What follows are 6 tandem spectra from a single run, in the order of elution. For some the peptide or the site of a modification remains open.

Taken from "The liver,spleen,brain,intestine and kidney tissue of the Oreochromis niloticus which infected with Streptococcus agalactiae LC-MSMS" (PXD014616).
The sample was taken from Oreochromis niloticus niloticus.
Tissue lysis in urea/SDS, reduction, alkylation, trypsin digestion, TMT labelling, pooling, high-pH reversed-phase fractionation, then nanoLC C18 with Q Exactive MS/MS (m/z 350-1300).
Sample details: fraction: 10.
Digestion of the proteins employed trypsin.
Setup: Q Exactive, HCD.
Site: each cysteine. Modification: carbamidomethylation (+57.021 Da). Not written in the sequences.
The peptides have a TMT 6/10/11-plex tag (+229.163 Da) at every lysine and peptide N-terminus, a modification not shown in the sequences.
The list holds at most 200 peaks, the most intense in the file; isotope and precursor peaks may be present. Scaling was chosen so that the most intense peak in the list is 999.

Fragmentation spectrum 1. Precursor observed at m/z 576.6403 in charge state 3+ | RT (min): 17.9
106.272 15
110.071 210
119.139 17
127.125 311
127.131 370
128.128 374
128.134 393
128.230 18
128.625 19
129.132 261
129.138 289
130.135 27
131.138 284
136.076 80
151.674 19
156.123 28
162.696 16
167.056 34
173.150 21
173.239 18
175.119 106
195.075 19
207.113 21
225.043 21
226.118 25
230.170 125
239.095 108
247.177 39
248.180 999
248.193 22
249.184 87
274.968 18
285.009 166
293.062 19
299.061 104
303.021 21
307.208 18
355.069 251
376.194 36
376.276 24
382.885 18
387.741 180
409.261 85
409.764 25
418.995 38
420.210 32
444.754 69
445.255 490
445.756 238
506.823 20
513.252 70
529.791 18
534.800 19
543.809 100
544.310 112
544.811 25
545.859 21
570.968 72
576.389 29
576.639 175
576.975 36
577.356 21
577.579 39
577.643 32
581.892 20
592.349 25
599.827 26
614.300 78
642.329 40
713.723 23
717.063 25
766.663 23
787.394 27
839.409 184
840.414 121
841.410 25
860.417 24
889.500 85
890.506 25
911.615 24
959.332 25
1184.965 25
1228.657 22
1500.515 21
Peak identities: -
Leading candidate: unassigned

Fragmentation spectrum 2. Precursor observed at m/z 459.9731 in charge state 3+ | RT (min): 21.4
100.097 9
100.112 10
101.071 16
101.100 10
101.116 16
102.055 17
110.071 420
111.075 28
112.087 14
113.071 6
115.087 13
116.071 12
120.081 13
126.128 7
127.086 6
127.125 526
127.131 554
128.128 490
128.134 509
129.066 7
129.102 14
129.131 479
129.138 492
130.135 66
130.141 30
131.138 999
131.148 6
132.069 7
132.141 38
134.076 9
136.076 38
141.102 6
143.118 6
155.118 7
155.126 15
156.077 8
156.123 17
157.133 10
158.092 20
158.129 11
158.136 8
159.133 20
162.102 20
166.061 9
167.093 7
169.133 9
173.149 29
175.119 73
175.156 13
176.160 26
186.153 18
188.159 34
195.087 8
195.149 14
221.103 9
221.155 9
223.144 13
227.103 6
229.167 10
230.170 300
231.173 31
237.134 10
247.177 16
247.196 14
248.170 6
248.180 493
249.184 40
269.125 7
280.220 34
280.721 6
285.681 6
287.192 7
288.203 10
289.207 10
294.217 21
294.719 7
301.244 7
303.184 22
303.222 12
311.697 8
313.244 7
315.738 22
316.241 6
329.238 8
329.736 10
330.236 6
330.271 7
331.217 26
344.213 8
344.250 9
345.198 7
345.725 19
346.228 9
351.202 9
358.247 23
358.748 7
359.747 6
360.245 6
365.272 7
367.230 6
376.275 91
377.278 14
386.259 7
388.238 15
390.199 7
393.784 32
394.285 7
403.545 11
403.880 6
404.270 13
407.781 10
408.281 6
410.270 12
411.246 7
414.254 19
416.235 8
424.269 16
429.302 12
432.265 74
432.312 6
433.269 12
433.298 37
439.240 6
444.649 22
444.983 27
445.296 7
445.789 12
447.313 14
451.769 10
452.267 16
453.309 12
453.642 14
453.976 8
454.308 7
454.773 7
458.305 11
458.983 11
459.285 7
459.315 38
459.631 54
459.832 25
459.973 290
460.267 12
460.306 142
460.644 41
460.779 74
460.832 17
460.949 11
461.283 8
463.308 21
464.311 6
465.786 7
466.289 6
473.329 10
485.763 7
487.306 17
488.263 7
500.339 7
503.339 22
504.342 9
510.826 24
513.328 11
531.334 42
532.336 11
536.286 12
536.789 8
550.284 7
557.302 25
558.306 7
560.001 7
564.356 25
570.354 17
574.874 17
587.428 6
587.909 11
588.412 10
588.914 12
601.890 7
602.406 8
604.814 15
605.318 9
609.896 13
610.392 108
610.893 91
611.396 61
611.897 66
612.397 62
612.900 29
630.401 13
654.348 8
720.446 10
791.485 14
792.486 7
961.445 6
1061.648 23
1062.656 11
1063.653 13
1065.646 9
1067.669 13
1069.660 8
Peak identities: 376.275 y1 +K; 463.308 y2 +S; 564.356 y3 +T; 720.446 y5 +GV; 791.485 y6 +A; 587.428 b1 +K; 294.217 b1^2+; 329.736 b2^2+ +A; 358.247 b3^2+ +G; 407.781 b4^2+ +V; 458.305 b5^2+ +T; 445.296 y2-H2O; 459.973 parent^3+; 230.170 intact tag; 126.128 reporter ion; 127.125 reporter ion; 127.131 reporter ion; 128.128 reporter ion; 128.134 reporter ion; 129.131 reporter ion; 129.138 reporter ion; 130.135 reporter ion; 130.141 reporter ion; 131.138 reporter ion; 131.148 reporter ion; 132.141 reporter ion isotope; 231.173 intact tag isotope; 294.719 b1^2+ isotope; 330.236 b2^2+ isotope; 358.748 b3^2+ isotope; 377.278 y1 isotope; 408.281 b4^2+ isotope; 460.306 parent^3+ isotope; 460.644 parent^3+ 2nd isotope; 464.311 y2 isotope; 792.486 y6 isotope
Leading candidate: KAGVTSK
How sure: 85%
Other contenders: other 15%
Calculated mass: 1376.8960 Da | Matched intensity: 60%

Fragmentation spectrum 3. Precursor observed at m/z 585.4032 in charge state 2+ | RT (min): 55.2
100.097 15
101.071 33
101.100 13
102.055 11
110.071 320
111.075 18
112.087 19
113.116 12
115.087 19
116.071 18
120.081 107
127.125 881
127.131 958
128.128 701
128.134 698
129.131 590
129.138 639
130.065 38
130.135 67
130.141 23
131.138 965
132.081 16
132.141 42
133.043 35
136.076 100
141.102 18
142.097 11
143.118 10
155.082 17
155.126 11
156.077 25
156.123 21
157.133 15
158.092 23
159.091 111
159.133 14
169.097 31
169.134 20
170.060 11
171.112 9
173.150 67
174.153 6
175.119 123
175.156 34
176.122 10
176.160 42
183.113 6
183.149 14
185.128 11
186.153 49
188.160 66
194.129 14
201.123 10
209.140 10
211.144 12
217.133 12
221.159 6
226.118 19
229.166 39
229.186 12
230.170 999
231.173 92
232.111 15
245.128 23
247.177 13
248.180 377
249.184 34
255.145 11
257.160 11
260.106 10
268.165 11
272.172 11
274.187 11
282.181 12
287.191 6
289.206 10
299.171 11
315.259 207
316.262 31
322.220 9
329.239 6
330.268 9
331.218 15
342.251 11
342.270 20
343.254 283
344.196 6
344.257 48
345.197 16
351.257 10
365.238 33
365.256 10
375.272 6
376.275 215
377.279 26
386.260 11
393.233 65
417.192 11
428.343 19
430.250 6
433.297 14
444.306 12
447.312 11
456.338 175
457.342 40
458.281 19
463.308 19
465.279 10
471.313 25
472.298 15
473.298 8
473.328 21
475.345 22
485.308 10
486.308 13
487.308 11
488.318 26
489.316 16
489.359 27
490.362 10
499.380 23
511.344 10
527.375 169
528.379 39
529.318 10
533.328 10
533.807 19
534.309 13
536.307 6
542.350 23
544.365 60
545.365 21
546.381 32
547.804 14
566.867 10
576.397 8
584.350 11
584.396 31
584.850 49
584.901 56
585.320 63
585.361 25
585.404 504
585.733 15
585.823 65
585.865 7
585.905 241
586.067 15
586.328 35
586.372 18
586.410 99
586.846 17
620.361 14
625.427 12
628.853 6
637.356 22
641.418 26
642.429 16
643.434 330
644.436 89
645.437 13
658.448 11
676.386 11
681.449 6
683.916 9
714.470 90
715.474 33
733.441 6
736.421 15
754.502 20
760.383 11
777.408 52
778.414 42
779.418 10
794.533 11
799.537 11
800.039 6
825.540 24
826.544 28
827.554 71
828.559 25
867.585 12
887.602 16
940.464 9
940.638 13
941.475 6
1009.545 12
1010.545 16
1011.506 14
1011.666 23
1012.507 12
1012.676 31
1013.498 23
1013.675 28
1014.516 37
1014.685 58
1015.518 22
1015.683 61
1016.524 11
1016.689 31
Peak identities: 376.275 y1 +K; 489.359 y2 +L; 546.381 y3 +G; 643.434 y4 +P; 322.220 y4^2+; 714.470 y5 +A; 827.554 y6 +L; 343.254 b1 +I; 456.338 b2 +L; 527.375 b3 +A; 681.449 b5 +PG; 794.533 b6 +L; 625.427 y4-H2O; 315.259 a1; 428.343 a2; 499.380 a3; 576.397 parent-H2O^2+; 585.404 parent^2+; 226.118 int APG; 268.165 int PGL; 282.181 int LAP; 230.170 intact tag; 127.125 reporter ion; 127.131 reporter ion; 128.128 reporter ion; 128.134 reporter ion; 129.131 reporter ion; 129.138 reporter ion; 130.135 reporter ion; 130.141 reporter ion; 131.138 reporter ion; 132.141 reporter ion isotope; 231.173 intact tag isotope; 316.262 a1 isotope; 344.257 b1 isotope; 377.279 y1 isotope; 457.342 b2 isotope; 490.362 y2 isotope; 528.379 b3 isotope; 644.436 y4 isotope; 645.437 y4 2nd isotope; 715.474 y5 isotope; 828.559 y6 isotope
Leading candidate: ILAPGLK
How sure: 90%
Other contenders: none found
Calculated mass: 1168.7949 Da | Matched intensity: 68%

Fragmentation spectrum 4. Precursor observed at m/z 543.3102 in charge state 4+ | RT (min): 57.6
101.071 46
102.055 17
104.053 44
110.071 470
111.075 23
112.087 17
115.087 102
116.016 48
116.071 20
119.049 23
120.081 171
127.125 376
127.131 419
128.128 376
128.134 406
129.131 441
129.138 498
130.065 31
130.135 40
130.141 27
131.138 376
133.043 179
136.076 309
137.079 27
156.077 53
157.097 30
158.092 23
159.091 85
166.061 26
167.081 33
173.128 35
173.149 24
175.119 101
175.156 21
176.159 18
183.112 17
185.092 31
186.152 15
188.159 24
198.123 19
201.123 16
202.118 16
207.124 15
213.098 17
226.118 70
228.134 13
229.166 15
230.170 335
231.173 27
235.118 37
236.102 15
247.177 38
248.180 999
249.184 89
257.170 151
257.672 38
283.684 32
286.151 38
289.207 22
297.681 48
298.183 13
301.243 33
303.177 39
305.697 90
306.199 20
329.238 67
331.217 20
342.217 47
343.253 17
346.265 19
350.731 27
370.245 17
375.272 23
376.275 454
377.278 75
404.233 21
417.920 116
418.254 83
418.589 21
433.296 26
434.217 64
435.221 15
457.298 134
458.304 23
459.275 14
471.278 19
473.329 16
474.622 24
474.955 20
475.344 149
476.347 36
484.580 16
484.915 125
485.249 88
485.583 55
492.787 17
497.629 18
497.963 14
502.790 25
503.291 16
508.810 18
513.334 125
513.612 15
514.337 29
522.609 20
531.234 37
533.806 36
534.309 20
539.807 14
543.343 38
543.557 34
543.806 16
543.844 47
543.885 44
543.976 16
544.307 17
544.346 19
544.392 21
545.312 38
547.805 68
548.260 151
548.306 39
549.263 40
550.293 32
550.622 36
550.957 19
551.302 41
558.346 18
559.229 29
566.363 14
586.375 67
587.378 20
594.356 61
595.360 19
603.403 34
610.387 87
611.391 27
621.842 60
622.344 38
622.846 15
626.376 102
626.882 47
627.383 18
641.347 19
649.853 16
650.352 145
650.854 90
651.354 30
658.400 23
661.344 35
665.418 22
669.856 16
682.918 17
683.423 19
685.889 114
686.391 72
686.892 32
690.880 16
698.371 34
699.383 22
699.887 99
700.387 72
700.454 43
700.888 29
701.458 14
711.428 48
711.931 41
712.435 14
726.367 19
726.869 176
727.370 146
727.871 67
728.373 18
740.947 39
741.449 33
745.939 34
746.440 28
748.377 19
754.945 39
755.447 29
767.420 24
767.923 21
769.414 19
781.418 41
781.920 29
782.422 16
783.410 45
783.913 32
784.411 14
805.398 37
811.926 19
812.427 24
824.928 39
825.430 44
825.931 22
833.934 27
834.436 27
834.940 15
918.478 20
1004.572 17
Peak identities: -
Leading candidate: not identified

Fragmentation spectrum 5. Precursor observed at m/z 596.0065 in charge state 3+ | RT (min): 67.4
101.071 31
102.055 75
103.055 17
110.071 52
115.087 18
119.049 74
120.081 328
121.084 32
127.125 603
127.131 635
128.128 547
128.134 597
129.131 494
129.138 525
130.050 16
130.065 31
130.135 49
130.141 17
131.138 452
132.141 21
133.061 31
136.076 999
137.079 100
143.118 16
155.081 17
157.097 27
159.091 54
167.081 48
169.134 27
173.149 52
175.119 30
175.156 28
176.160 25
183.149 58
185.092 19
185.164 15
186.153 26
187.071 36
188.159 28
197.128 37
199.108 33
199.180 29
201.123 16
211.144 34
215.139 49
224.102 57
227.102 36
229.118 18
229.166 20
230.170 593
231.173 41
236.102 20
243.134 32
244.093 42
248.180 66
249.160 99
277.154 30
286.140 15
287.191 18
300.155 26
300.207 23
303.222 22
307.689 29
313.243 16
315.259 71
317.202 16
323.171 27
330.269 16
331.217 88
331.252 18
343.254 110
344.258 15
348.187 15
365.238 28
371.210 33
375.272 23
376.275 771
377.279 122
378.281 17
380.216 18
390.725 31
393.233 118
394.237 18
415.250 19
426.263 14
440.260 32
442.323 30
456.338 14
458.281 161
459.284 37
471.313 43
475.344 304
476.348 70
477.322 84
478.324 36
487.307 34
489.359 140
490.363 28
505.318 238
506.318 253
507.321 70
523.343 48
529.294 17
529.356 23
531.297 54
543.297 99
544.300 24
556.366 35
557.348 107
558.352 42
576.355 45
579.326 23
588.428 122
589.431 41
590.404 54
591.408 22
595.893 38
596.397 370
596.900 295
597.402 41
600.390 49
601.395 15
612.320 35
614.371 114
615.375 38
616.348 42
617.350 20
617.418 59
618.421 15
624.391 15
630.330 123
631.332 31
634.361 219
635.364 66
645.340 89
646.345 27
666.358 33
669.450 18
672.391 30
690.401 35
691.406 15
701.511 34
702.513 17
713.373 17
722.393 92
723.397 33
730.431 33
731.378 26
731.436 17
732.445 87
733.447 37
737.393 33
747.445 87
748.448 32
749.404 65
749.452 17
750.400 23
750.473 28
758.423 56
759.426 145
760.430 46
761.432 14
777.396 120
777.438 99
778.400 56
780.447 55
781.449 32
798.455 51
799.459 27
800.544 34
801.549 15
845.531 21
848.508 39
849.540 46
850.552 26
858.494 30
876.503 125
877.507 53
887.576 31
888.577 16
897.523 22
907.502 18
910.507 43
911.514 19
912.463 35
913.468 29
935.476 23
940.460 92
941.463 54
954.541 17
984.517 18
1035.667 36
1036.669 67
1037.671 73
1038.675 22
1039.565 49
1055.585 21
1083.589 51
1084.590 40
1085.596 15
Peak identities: 376.275 y1 +K; 505.318 y2 +E; 634.361 y3 +E; 747.445 y4 +L; 910.507 y5 +Y; 393.233 b1 +Y; 506.318 b2 +L; 690.401 b4 +PS; 777.438 b5 +S; 876.503 b6 +V; 1039.565 b7 +Y; 487.307 y2-H2O; 616.348 y3-H2O; 672.391 b4-H2O; 759.426 b5-H2O; 858.494 b6-H2O; 365.238 a1; 848.508 a6; 102.055 imm. E; 136.076 imm. Y; 230.170 intact tag; 127.125 reporter ion; 127.131 reporter ion; 128.128 reporter ion; 128.134 reporter ion; 129.131 reporter ion; 129.138 reporter ion; 130.135 reporter ion; 130.141 reporter ion; 131.138 reporter ion; 132.141 reporter ion isotope; 137.079 imm. Y isotope; 231.173 intact tag isotope; 377.279 y1 isotope; 378.281 y1 2nd isotope; 394.237 b1 isotope; 507.321 b2 isotope; 617.350 y3-H2O isotope; 635.364 y3 isotope; 691.406 b4 isotope; 748.448 y4 isotope; 749.452 y4 2nd isotope; 760.430 b5-H2O isotope; 761.432 b5-H2O 2nd isotope; 877.507 b6 isotope; 911.514 y5 isotope
Leading candidate: YLPSSVYLEEK
How sure: 99%
Other contenders: none found
Calculated mass: 1784.9966 Da | Matched intensity: 54%
Probable second peptide in the scan: TPDSFYIDQIK (3+), giving 489.359 y2; 543.297 b3; 617.418 y3; 630.330 b4; 732.445 y4; 777.396 b5; 845.531 y5; 940.460 b6

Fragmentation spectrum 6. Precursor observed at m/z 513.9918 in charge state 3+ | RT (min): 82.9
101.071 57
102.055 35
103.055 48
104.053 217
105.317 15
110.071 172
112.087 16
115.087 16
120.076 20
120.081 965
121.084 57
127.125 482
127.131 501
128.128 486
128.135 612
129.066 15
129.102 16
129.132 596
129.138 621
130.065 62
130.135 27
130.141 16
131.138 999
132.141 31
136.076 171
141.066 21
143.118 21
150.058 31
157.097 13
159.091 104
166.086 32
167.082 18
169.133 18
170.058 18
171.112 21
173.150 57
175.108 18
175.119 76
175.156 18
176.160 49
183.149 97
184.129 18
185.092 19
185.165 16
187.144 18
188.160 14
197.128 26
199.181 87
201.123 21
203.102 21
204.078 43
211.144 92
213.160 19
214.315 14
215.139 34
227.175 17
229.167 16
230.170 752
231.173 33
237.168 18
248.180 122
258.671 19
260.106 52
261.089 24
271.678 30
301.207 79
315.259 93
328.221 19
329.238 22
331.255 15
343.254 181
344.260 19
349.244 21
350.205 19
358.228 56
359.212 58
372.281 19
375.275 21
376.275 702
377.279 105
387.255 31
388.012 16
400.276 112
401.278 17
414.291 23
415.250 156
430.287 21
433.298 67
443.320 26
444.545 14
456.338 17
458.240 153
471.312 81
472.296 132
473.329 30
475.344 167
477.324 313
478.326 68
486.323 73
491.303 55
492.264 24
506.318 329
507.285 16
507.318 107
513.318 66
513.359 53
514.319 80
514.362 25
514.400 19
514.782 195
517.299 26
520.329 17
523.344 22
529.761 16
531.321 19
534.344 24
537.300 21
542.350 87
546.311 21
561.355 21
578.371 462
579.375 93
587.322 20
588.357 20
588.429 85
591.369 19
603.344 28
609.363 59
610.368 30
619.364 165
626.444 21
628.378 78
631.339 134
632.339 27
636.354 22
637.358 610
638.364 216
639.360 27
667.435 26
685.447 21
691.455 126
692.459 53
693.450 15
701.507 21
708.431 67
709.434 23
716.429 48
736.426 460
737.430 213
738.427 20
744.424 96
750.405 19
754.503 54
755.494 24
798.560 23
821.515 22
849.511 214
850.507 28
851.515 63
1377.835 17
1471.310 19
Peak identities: 376.275 y1 +K; 477.324 y2 +T; 578.371 y3 +T; 691.455 y4 +I; 343.254 b1 +L; 506.318 b2 +Y; 637.358 b3 +M; 736.426 b4 +V; 849.511 b5 +L; 315.259 a1; 609.363 a3; 708.431 a4; 821.515 a5; 328.221 int LIT; 104.053 imm. M; 136.076 imm. Y; 230.170 intact tag; 127.125 reporter ion; 127.131 reporter ion; 128.128 reporter ion; 128.135 reporter ion; 129.132 reporter ion; 129.138 reporter ion; 130.135 reporter ion; 130.141 reporter ion; 131.138 reporter ion; 132.141 reporter ion isotope; 231.173 intact tag isotope; 344.260 b1 isotope; 377.279 y1 isotope; 478.326 y2 isotope; 507.318 b2 isotope; 579.375 y3 isotope; 610.368 a3 isotope; 638.364 b3 isotope; 692.459 y4 isotope; 709.434 a4 isotope; 737.430 b4 isotope; 738.427 b4 2nd isotope; 850.507 b5 isotope
Leading candidate: LYMVLITTK
How sure: 98%
Other contenders: none found
Calculated mass: 1538.9512 Da | Matched intensity: 62%